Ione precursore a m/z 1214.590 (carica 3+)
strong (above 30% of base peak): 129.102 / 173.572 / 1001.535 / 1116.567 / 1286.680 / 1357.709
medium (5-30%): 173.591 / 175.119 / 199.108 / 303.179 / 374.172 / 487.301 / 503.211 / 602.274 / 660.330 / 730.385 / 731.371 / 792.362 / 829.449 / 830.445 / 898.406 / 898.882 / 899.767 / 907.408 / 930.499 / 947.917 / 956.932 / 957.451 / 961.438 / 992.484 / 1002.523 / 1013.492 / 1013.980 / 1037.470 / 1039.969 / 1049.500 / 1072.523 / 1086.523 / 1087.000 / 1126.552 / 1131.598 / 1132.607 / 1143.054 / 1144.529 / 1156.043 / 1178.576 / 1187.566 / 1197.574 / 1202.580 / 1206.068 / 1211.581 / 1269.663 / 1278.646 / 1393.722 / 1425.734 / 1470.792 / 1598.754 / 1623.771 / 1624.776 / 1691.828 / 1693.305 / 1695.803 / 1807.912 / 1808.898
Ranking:
1. MKPEFESAAEVLHGDAESSGVLAAVDATVNEALAGR, 90%
Chemical formula: C155H249N43O56S; Theoretical neutral mass: 3640.7679 Da; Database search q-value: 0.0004; From protein: Protein disulfide-isomerase A5 (Pdia5, Q921X9); Position in protein: 309-344; Organism: Mus musculus; Residues whose order the peaks leave open: M1-K2, P3-V21, A24-V25, N30-E31, A32-L33, A34-G35
Fragment annotation:
175.119: y1
303.179: y3
374.172: internal-PEF
487.301: y5
503.211: internal-PEFE
730.385: y7
829.449: y8
930.499: y9
1001.535: y10
1116.567: y11
1143.054: b22++
1178.576: b23++
1269.663: y13-NH3
1286.680: y13
1357.709: y14
1470.792: y15
1623.771: b15-H2O
1624.776: b15-H2O M+1
1691.828: y34++

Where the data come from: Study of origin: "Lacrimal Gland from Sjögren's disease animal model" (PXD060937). Species: Mus musculus. Sample details: material: lacrimal gland; strain: NOR/LtJ (NOD-derived); health: Sjögren's disease model (dry eye); time: 38 weeks of age; extract: urea lysate, S-Trap tryptic digest. The peptides result from digestion with trypsin. The measurements used Orbitrap Fusion ETD as the mass spectrometer and HCD for fragmentation.